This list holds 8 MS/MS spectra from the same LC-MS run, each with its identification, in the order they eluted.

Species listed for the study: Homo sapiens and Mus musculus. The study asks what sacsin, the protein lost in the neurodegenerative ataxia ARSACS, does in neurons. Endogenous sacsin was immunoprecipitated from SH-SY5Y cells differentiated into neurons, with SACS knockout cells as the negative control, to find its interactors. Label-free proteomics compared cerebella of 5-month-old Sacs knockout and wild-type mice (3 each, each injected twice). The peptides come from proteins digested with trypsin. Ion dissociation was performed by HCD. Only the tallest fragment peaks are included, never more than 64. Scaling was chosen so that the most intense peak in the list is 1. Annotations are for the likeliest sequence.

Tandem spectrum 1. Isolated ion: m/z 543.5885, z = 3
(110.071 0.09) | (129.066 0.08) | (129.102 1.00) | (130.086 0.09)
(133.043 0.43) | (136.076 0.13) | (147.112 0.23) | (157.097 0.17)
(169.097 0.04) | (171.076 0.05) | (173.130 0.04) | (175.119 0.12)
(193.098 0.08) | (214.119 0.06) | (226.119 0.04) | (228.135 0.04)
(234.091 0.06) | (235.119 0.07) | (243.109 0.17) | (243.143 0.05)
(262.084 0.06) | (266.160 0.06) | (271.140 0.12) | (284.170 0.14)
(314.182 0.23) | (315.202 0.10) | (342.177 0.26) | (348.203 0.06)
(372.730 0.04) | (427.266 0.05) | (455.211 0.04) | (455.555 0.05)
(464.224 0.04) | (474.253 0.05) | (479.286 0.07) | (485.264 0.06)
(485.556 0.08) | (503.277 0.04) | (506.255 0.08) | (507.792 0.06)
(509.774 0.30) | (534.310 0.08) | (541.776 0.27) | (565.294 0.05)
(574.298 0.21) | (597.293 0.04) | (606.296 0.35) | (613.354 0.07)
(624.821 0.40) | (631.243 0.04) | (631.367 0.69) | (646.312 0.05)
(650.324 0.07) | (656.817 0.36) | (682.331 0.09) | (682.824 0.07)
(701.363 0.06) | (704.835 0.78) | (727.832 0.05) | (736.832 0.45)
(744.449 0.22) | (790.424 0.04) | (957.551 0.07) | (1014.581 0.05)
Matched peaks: y1 +R at 175.12, y8²⁺ at 506.26, y9²⁺ +A at 541.78, y10²⁺ +E at 606.30, y11²⁺ +T at 656.82, y12²⁺ +C(cam) at 736.83, b2 +GV at 157.10, b13²⁺ at 727.83, y5-NH3²⁺ at 314.18, y6-NH3 at 790.42, y8-CH4SO²⁺ at 474.25, y9-CH4SO²⁺ at 509.77, y10-CH4SO²⁺ at 574.30, y10-H2O²⁺ at 597.29, y11-CH4SO²⁺ at 624.82, y12-CH4SO²⁺ at 704.84, a2 at 129.10, imm. C(cam) at 133.04, imm. Y at 136.08
Best match: GVC(cam)TEAGM(ox)YALRER (0.90)
Theoretical neutral mass: 1627.7447 Da
Precursor mass error: -0.6 ppm
Observed mass: 1627.744 Da

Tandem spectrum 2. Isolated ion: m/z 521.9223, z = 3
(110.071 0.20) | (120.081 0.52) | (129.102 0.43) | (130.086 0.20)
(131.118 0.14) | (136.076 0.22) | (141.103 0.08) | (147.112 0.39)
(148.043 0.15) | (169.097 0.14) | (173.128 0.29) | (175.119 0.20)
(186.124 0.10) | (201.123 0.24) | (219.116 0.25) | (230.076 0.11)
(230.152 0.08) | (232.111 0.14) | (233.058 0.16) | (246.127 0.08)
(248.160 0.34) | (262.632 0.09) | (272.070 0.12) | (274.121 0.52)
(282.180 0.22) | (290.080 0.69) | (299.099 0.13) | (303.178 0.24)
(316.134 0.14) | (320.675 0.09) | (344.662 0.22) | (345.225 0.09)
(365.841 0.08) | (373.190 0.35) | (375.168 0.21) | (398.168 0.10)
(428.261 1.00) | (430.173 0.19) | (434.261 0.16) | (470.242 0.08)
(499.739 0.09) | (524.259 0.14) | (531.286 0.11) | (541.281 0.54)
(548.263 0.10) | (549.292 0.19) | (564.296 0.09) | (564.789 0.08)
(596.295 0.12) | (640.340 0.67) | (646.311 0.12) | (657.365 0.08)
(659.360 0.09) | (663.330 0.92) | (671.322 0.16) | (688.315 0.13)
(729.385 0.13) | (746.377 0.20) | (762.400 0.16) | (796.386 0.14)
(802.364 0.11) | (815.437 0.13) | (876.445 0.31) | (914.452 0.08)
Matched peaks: y1 +K at 147.11, y2 +T at 248.16, y4 +SV at 434.26, y5 +D at 549.29, y6 +N at 663.33, y7 +V at 762.40, y8 +N at 876.45, y11²⁺ +PAM(ox) at 596.30, b2 +LC(cam) at 274.12, b3 +V at 373.19, b4 +P at 470.24, b5 +A at 541.28, b6 +M(ox) at 688.32, b7 +N at 802.36, y1-H2O at 129.10, y1-NH3 at 130.09, y2-H2O at 230.15, y6-NH3 at 646.31, a2 at 246.13, int(PAM(ox)) at 316.13, int(PAM(ox)N) at 430.17
Best match: LC(cam)VPAM(ox)NVNDSVTK (0.99)
Theoretical neutral mass: 1562.7433 Da
Precursor mass error: +1.2 ppm
Observed mass: 1562.745 Da

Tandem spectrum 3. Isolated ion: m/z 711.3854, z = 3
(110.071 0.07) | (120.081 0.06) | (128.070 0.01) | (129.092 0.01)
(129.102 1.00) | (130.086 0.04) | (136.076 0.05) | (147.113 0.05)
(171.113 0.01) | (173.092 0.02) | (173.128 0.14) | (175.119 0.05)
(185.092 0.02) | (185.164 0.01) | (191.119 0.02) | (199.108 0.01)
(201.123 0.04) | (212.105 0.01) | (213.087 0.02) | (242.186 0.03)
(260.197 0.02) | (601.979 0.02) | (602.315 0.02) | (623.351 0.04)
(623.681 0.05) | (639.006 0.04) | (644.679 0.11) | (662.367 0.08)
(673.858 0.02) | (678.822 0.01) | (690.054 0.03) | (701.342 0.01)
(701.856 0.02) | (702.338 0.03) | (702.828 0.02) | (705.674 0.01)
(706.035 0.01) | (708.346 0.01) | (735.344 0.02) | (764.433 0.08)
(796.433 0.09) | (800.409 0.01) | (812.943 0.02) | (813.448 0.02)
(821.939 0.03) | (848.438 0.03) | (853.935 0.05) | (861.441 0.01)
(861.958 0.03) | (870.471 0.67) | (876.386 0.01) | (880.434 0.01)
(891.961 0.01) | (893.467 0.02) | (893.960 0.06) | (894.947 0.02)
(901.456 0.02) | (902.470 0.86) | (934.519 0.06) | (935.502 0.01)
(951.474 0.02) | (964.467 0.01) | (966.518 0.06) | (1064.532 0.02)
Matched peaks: y1 +R at 175.12, y13²⁺ at 796.43, y14²⁺ +D at 853.94, y15²⁺ +P at 902.47, y15³⁺ at 601.98, y16²⁺ +K at 966.52, y16³⁺ at 644.68, b2 +SL at 201.12, b15²⁺ at 870.47, y13-CH4SO²⁺ at 764.43, y14-CH4SO²⁺ at 821.94, y15-H2O²⁺ at 893.47, y15-NH3²⁺ at 893.96, y16-CH4SO²⁺ at 934.52, b15-NH3²⁺ at 861.96, b16-NH3²⁺ at 935.50, a2 at 173.13, prec-CH4SO³⁺ at 690.05, int(PD-CO) at 185.09, int(PD) at 213.09, int(LK) at 242.19, imm. H at 110.07, imm. F at 120.08, y15³⁺ isotope at 602.32
Best match: SLKPDFVLIRQHAFSM(ox)AR (0.90)
Theoretical neutral mass: 2131.1361 Da
Precursor mass error: -0.8 ppm
Observed mass: 2131.134 Da

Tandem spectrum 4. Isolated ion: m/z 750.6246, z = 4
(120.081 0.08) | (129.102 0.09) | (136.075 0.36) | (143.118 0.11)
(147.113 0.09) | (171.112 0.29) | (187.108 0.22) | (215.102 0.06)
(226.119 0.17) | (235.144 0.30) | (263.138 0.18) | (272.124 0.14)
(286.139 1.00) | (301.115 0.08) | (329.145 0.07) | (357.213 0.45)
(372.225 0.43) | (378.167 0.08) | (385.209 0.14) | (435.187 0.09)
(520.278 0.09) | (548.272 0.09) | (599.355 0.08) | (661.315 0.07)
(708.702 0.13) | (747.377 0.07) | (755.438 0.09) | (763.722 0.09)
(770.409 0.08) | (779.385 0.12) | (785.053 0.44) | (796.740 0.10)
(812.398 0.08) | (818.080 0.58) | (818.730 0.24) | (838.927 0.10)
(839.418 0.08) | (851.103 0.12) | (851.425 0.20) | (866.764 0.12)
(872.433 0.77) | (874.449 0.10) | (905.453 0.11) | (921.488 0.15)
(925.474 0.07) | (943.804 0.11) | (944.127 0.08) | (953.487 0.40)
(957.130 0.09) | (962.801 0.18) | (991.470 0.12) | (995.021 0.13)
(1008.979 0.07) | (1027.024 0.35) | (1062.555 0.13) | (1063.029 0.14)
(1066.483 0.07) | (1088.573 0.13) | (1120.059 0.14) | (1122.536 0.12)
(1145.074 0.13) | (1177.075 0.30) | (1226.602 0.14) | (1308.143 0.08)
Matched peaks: y1 +K at 147.11, y3 +PQ at 372.23, y5 +NL at 599.36, y7 +GV at 755.44, y10 +SM(ox)V at 1088.57, y14²⁺ at 770.41, y15²⁺ +H at 838.93, y16²⁺ +A at 874.45, y18²⁺ +GT at 953.49, y19²⁺ +F at 1027.02, y20²⁺ +A at 1062.56, y20³⁺ at 708.70, y21²⁺ +D at 1120.06, y22²⁺ +N at 1177.08, y22³⁺ at 785.05, y23²⁺ +V at 1226.60, y23³⁺ at 818.08, y24²⁺ +Y at 1308.14, y24³⁺ at 872.43, y25³⁺ +V at 905.45, y26³⁺ +D at 943.80, y27³⁺ +G at 962.80, b2 +LG at 171.11, b3 +D at 286.14, b4 +V at 385.21, b5 +Y at 548.27, y1-H2O at 129.10, y18-CH4SO²⁺ at 921.49, y19-CH4SO²⁺ at 995.02, y22-CH4SO²⁺ at 1145.07, b19-NH3²⁺ at 991.47, a2 at 143.12, a4 at 357.21, a5 at 520.28, int(DV-CO) at 187.11, int(DV) at 215.10, int(PQ) at 226.12, int(VY-CO) at 235.14, int(VY) at 263.14, int(GDV) at 272.12, int(NDA) at 301.12, int(VND) at 329.15, int(DVY) at 378.17, int(GDVY) at 435.19, imm. F at 120.08, imm. Y at 136.08
Best match: LGDVYVNDAFGTAHRAHSSM(ox)VGVNLPQK (0.99)
Theoretical neutral mass: 2998.4719 Da
Precursor mass error: -0.9 ppm
Observed mass: 2998.469 Da

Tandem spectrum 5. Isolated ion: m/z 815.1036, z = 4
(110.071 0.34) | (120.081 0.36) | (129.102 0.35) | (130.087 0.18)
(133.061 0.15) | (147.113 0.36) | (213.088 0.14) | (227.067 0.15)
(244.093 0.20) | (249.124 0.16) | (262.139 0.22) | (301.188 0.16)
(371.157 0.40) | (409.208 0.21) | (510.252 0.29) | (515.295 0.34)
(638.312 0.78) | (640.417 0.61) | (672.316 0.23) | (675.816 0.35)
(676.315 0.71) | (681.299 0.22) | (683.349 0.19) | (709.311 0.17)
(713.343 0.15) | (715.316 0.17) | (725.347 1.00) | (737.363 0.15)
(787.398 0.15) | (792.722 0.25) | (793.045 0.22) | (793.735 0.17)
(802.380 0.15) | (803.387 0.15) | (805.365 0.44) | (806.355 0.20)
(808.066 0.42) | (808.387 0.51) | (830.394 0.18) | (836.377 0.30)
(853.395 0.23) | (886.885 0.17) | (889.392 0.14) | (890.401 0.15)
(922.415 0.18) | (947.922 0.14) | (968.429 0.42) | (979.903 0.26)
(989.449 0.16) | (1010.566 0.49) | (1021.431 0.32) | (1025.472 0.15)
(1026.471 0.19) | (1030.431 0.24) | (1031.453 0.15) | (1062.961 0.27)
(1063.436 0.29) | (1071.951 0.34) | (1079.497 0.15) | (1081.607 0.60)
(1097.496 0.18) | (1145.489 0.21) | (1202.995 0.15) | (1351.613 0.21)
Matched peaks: y1 +K at 147.11, y2 +D at 262.14, y3 +F at 409.21, y4 +T at 510.25, y6 +GA at 638.31, y7 +S at 725.35, y8 +Q at 853.40, y9 +D at 968.43, y10 +E at 1097.50, b14²⁺ at 886.89, b15²⁺ +A at 922.42, b16²⁺ +D at 979.90, b17²⁺ +T at 1030.43, b19²⁺ +TE at 1145.49, b20²⁺ +D at 1203.00, y1-H2O at 129.10, y1-NH3 at 130.09, y8-NH3 at 836.38, b17-H2O²⁺ at 1021.43, b18-H2O²⁺ at 1071.95, imm. H at 110.07, imm. F at 120.08
Best match: M(ox)TVAHM(ox)WFDNQIHEADTTEDQSGATFDK (0.90)
Theoretical neutral mass: 3256.3714 Da
Precursor mass error: +4.3 ppm
Observed mass: 3256.385 Da

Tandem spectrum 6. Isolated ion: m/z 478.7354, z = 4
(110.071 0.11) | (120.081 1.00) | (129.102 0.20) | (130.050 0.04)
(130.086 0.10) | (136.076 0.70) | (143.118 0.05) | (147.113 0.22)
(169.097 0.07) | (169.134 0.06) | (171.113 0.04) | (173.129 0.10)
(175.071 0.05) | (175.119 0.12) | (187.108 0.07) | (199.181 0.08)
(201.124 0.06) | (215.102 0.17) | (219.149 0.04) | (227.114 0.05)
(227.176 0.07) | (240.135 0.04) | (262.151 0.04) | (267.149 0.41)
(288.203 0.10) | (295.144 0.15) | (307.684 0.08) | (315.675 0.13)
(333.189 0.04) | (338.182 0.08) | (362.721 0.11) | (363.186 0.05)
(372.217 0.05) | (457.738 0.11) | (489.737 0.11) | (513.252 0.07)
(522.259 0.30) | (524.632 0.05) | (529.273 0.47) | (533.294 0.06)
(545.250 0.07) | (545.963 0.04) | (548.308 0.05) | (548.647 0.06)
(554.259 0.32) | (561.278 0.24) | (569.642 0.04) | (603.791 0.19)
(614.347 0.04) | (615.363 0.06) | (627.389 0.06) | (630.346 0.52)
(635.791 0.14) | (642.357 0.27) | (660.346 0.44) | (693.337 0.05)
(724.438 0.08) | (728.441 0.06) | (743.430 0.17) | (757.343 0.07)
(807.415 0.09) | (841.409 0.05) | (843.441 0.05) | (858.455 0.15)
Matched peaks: y1 +R at 175.12, y2 +L at 288.20, y7²⁺ at 489.74, y8²⁺ +E at 554.26, y9²⁺ +Y at 635.79, b5 at 529.27, b6 +L at 642.36, y7-CH4SO²⁺ at 457.74, y8-CH4SO²⁺ at 522.26, y8-H2O²⁺ at 545.25, y9-CH4SO²⁺ at 603.79, b2-NH3 at 227.11, imm. Y at 136.08
Best match: SRLGDLYEEEM(ox)RELR (0.90)
Theoretical neutral mass: 1910.9156 Da
Precursor mass error: -1.6 ppm
Observed mass: 1910.912 Da

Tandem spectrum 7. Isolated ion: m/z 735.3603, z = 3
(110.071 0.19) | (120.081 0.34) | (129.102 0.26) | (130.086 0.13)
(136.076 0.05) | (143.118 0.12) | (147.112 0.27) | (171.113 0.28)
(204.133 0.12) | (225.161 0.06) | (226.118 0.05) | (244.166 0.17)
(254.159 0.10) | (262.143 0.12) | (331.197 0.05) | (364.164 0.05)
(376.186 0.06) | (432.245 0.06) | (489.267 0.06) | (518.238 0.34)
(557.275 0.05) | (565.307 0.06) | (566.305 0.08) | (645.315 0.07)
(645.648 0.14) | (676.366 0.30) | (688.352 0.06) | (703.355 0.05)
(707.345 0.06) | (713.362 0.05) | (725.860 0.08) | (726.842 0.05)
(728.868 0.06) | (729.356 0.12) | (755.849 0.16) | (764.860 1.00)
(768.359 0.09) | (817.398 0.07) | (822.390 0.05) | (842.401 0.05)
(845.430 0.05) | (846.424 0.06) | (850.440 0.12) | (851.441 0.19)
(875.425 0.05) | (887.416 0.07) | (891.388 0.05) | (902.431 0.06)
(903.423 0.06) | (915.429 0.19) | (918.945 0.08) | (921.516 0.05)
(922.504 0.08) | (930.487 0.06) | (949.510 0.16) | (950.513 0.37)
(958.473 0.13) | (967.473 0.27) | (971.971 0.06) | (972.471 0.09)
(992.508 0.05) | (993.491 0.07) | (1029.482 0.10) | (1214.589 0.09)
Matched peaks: y1 +K at 147.11, y2 +D at 262.14, y4 +GL at 432.25, y6 +PF at 676.37, b12²⁺ at 707.35, b13²⁺ +D at 764.86, b16²⁺ +PFG at 915.43, b17²⁺ +L at 971.97, b18²⁺ +D at 1029.48, y1-H2O at 129.10, y1-NH3 at 130.09, y8-H2O at 902.43, b13-H2O²⁺ at 755.85, prec-H2O³⁺ at 729.36, imm. F at 120.08, b17²⁺ isotope at 972.47
Best match: QRGREGPVQFEEDPFGLDK (0.90)
Theoretical neutral mass: 2203.0658 Da
Precursor mass error: -3.0 ppm
Observed mass: 2203.059 Da

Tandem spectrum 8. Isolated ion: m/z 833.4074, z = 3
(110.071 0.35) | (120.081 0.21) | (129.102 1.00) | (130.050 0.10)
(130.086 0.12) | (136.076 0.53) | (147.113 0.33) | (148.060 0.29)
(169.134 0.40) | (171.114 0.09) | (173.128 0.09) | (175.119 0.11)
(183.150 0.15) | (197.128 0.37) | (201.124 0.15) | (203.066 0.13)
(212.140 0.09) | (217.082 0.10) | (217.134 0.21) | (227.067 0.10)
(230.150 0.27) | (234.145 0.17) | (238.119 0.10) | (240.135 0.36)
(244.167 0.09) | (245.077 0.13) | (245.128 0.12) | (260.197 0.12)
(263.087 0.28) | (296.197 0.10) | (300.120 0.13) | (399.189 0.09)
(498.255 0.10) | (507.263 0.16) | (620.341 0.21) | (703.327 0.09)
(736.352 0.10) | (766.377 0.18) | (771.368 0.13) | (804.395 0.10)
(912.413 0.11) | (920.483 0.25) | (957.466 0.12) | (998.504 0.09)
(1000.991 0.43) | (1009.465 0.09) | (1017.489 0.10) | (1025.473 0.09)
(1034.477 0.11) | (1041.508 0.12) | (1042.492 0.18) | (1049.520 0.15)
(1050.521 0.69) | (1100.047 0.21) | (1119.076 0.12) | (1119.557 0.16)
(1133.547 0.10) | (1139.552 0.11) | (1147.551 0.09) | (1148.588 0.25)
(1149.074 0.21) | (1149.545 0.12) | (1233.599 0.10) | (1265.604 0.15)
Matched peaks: y1 +K at 147.11, y2 +S at 234.15, y4 +C(cam)L at 507.26, y5 +L at 620.34, y8 +SNV at 920.48, y9 +E at 1049.52, y11 +SE at 1265.60, y16²⁺ at 957.47, y17²⁺ +S at 1000.99, y18²⁺ +V at 1050.52, y19²⁺ +V at 1100.05, y20²⁺ +P at 1148.59, y21³⁺ +D at 804.40, b2 +SD at 203.07, b3 +P at 300.12, b4 +V at 399.19, b5 +V at 498.26, b11 at 1233.60, y1-H2O at 129.10, y1-NH3 at 130.09, y4-H2O²⁺ at 245.13, y18-H2O²⁺ at 1041.51, y20-H2O²⁺ at 1139.55, int(PVV) at 296.20, imm. Y at 136.08
Best match: SDPVVSYRETVSEESNVLC(cam)LSK (0.99)
Theoretical neutral mass: 2497.2006 Da
Precursor mass error: -0.1 ppm
Observed mass: 2497.200 Da